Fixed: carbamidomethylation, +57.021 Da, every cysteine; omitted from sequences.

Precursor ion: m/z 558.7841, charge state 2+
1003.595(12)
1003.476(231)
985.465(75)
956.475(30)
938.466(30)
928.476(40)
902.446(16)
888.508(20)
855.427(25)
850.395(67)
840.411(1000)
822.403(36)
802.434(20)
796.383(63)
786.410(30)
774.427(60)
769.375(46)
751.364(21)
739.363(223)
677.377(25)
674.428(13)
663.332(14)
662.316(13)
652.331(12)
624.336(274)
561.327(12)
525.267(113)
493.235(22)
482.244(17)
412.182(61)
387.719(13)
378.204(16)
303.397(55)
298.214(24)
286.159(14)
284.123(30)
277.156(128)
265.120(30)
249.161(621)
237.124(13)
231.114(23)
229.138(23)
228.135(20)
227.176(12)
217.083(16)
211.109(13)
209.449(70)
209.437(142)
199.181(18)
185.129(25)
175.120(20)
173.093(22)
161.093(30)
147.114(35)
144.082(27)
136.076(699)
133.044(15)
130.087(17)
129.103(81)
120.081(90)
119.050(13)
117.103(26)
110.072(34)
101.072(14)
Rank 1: unassigned
Measured neutral mass: 1115.554 Da

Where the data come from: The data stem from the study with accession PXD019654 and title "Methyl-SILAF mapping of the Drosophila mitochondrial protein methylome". Sample: Drosophila melanogaster. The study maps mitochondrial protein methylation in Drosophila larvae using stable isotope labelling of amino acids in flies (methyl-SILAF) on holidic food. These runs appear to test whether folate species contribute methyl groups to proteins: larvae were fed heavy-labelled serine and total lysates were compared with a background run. The proteins underwent trypsin digestion. Precursors were fragmented using HCD.